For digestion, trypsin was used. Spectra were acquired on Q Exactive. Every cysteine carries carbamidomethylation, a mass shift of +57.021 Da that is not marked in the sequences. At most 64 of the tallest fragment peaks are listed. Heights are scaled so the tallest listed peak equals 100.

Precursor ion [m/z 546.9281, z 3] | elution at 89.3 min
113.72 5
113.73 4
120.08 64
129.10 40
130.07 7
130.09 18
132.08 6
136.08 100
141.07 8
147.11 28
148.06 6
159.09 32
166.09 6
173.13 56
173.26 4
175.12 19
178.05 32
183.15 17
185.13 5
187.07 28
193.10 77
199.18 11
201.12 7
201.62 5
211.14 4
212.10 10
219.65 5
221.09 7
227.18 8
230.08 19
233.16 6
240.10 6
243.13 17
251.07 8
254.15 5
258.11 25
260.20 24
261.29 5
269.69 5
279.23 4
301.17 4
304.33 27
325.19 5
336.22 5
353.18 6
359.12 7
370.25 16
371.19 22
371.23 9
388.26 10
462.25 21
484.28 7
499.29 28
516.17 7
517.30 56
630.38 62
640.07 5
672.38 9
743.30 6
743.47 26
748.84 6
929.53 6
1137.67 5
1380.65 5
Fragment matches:
129.10 → y1-H2O
130.09 → y1-NH3
136.08 → immonium Y
147.11 → y1
187.07 → internal GE
193.10 → a2
199.18 → internal LI-CO
221.09 → b2
227.18 → internal LI
230.08 → internal ND
240.10 → internal EQ-H2O
243.13 → internal EL
258.11 → internal EQ
260.20 → y2
353.18 → internal IEQ-H2O
359.12 → internal NDE
370.25 → y3-H2O
371.19 → internal IEQ
371.23 → y3-NH3
388.26 → y3
484.28 → internal LIEQ
499.29 → y4-H2O
517.30 → y4
630.38 → y5
743.47 → y6
929.53 → y8
Putative peptide: GYNDEMGELIEQLK
Conf.: 99%
Theoretical neutral mass: 1637.7607 Da | Error: +1.1 ppm | Backbone bonds with an ion: 8 of 13 | Order not fixed by the main ion series: G1-Y2, N3-M6, G7-E8